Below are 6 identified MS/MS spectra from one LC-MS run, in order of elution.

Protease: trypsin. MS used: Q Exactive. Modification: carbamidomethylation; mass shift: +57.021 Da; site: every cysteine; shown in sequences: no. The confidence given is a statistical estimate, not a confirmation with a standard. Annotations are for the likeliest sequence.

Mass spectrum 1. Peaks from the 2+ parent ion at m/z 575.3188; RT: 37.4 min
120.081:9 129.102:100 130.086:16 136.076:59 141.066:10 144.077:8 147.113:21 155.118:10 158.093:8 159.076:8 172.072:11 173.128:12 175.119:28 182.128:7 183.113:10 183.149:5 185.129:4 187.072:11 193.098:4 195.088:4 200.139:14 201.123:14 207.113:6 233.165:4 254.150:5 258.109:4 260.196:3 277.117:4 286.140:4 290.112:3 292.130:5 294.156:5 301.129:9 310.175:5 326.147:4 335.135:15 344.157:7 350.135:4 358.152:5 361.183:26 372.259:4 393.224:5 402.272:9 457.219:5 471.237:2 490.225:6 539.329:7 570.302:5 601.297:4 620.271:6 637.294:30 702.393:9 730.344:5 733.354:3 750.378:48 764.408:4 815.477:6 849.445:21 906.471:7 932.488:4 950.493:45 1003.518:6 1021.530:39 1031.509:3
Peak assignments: 175.119 [y(1)] | 361.183 [y(3)] | 490.225 [y(4)] | 637.294 [y(5)] | 750.378 [y(6)] | 849.445 [y(7)] | 950.493 [y(8)] | 1021.530 [y(9)] | 200.139 [b(2)] | 158.093 [y(1)-NH3] | 344.157 [y(3)-NH3] | 620.271 [y(5)-NH3] | 733.354 [y(6)-NH3] | 932.488 [y(8)-H2O] | 1003.518 [y(9)-H2O] | 182.128 [b(2)-H2O] | 183.113 [b(2)-NH3] | 159.076 [internal-EG-CO] | 173.128 [internal-TV-CO] | 187.072 [internal-EG] | 201.123 [internal-TV] | 277.117 [internal-FE] | 120.081 [imm F]
Candidates, best first:
* KATVLFEGER | 0.99
Molecular formula: C51H84N14O16
Calculated monoisotopic mass: 1148.6190 Da
Matched intensity: 47%
Residues whose order the peaks leave open: G8-E9
Another precursor seems to contribute: NGYLYHGVVK/2 at m/z 575.31, with 147.113 [y(1)] | 172.072 [b(2)] | 335.135 [b(3)] | 402.272 [y(4)] | 539.329 [y(5)] | 702.393 [y(6)] | 815.477 [y(7)]

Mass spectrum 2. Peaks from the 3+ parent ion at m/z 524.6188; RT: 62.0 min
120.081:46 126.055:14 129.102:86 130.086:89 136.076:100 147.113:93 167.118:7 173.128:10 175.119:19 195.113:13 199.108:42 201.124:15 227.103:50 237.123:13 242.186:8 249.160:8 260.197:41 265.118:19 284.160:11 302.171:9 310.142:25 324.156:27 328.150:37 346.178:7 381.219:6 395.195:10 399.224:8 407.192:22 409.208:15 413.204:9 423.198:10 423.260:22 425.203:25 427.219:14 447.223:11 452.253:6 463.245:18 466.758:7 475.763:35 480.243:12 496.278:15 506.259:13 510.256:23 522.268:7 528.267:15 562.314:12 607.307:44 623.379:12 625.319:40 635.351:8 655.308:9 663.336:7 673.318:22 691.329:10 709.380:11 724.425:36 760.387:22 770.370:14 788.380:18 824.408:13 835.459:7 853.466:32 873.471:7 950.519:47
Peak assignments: 175.119 [y(1)] | 463.245 [y(3)] | 562.314 [y(4)] | 709.380 [y(5)] | 824.408 [y(6)] | 522.268 [b(5)] | 635.351 [b(6)] | 120.081 [imm F]
Candidates, best first:
* VLHGDLIDFVCKR | 0.90
Molecular formula: C70H114N20O19S
Calculated monoisotopic mass: 1570.8290 Da
Matched intensity: 9%
Residues whose order the peaks leave open: V1-D5, C11-K12

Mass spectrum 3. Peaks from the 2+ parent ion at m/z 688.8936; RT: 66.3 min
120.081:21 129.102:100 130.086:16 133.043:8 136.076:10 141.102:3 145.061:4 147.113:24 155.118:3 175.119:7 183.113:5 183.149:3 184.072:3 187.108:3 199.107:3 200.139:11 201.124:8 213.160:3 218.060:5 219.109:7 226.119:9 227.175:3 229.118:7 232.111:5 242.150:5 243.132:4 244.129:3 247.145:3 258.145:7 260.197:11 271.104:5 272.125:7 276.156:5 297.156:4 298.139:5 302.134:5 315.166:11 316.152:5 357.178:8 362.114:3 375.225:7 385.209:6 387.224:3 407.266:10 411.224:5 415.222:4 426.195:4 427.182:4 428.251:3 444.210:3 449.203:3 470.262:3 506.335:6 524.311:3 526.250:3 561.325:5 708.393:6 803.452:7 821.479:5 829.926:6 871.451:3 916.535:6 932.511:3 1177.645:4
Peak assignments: 147.113 [y(1)] | 260.197 [y(2)] | 407.266 [y(3)] | 506.335 [y(4)] | 708.393 [y(6)] | 821.479 [y(7)] | 1177.645 [y(10)] | 200.139 [b(2)] | 315.166 [b(3)] | 428.251 [b(4)] | 871.451 [b(8)] | 129.102 [y(1)-H2O] | 130.086 [y(1)-NH3] | 932.511 [y(8)-NH3] | 183.113 [b(2)-NH3] | 297.156 [b(3)-H2O] | 298.139 [b(3)-NH3] | 411.224 [b(4)-NH3] | 302.134 [internal-SDV] | 316.152 [internal-LSD] | 357.178 [internal-DLQ] | 415.222 [internal-LSDV] | 444.210 [internal-QLSD] | 449.203 [internal-SDVF] | 470.262 [internal-DLQL] | 120.081 [imm F]
Candidates, best first:
* AKDLQLSDVFLK | 0.99
Molecular formula: C63H105N15O19
Calculated monoisotopic mass: 1375.7711 Da
Matched intensity: 60%
Residues whose order the peaks leave open: A1-K2, S7-D8

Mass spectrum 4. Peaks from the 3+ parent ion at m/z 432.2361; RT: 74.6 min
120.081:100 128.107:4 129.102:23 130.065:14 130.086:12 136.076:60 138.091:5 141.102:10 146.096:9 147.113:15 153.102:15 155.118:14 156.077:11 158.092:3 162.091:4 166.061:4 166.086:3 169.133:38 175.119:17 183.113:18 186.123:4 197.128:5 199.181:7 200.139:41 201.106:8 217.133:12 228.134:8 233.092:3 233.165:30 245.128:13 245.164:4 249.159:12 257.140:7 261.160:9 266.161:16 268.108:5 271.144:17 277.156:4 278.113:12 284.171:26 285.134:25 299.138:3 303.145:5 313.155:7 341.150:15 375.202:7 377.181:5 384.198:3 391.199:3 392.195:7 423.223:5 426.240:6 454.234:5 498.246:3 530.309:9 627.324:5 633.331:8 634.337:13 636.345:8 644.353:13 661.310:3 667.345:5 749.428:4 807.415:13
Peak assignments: 147.113 [y(1)] | 284.171 [y(2)] | 530.309 [y(4)] | 644.353 [y(5)] | 807.415 [y(6)] | 228.134 [b(2)] | 375.202 [b(3)] | 129.102 [y(1)-H2O] | 130.086 [y(1)-NH3] | 266.161 [y(2)-H2O] | 627.324 [y(5)-NH3] | 200.139 [a(2)] | 233.165 [internal-LF-CO] | 249.159 [internal-LY-CO] | 257.140 [internal-FH-CO] | 261.160 [internal-LF] | 277.156 [internal-LY] | 278.113 [internal-YN] | 285.134 [internal-FH] | 377.181 [internal-YNV] | 391.199 [internal-LYN] | 498.246 [internal-NVFH] | 120.081 [imm F] | 136.076 [imm Y]
Candidates, best first:
* NLFLYNVFHK | 0.99
Molecular formula: C64H91N15O14
Calculated monoisotopic mass: 1293.6870 Da
Matched intensity: 57%
Residues whose order the peaks leave open: N1-L2, V7-F8

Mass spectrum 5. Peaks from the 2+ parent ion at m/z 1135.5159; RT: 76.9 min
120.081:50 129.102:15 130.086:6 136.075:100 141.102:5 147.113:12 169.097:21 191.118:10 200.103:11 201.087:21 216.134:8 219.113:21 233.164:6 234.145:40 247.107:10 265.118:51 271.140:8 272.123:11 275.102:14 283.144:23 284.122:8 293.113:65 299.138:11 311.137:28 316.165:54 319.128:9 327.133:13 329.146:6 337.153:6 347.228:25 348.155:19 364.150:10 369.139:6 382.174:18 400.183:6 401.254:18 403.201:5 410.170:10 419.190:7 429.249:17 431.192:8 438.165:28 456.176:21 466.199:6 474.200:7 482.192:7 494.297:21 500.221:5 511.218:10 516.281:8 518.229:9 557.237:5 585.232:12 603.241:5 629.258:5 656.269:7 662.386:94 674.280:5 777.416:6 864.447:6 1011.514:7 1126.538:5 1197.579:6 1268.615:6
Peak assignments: 147.113 [y(1)] | 234.145 [y(2)] | 347.228 [y(3)] | 494.297 [y(4)] | 662.386 [y(6)] | 777.416 [y(7)] | 864.447 [y(8)] | 1011.514 [y(9)] | 1126.538 [y(10)] | 1197.579 [y(11)] | 1268.615 [y(12)] | 293.113 [b(2)] | 456.176 [b(3)] | 603.241 [b(4)] | 674.280 [b(5)] | 129.102 [y(1)-H2O] | 130.086 [y(1)-NH3] | 216.134 [y(2)-H2O] | 275.102 [b(2)-H2O] | 438.165 [b(3)-H2O] | 585.232 [b(4)-H2O] | 656.269 [b(5)-H2O] | 265.118 [a(2)] | 141.102 [internal-PA-CO] | 169.097 [internal-PA] | 191.118 [internal-FA-CO] | 200.103 [internal-AQ] | 201.087 [internal-AE] | 219.113 [internal-FA] | 271.140 [internal-AQA] | 272.123 [internal-AEA] | 283.144 [internal-YF-CO] | 284.122 [internal-DPA] | 299.138 [internal-YY-CO] | 311.137 [internal-YF] | 316.165 [internal-PAF] | 327.133 [internal-YY] | 329.146 [internal-EAQ] | 348.155 [internal-FAE] | 382.174 [internal-YFA] | 400.183 [internal-AEAQ] | 419.190 [internal-FAEA] | 429.249 [internal-PAFI] | 431.192 [internal-DPAF] | 474.200 [internal-YYF] | 511.218 [internal-YFAE] | 516.281 [internal-PAFIS] | 120.081 [imm F] | 136.075 [imm Y]
Candidates, best first:
* EYYFAEAQAADFSDPAFISK | 0.99
Molecular formula: C106H144N22O34
Calculated monoisotopic mass: 2269.0215 Da
Matched intensity: 89%
Residues whose order the peaks leave open: E1-Y2, E6-Q8, P15-A16

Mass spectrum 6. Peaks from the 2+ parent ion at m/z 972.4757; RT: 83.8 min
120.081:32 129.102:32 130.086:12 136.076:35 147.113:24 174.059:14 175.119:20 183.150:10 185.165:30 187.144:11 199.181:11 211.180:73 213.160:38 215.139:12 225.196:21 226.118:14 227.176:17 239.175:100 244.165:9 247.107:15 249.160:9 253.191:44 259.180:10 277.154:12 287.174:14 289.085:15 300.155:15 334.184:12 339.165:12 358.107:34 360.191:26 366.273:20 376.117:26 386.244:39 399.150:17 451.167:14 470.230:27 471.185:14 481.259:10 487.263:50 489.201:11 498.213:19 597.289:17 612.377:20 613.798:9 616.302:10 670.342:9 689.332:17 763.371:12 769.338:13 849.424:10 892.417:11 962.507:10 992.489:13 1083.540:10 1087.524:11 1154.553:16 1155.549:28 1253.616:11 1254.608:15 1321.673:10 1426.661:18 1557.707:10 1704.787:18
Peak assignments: 147.113 [y(1)] | 1083.540 [y(9)] | 174.059 [b(1)] | 289.085 [b(2)] | 376.117 [b(3)] | 489.201 [b(4)] | 129.102 [y(1)-H2O] | 130.086 [y(1)-NH3] | 358.107 [b(3)-H2O] | 471.185 [b(4)-H2O] | 120.081 [imm F]
Candidates, best first:
* (+42.01)-MDSLATSINQFALEFSK | 0.90
Molecular formula: C86H134N20O29S
Calculated monoisotopic mass: 1942.9346 Da
Matched intensity: 18%
Residues whose order the peaks leave open: A5-I8, N9-S16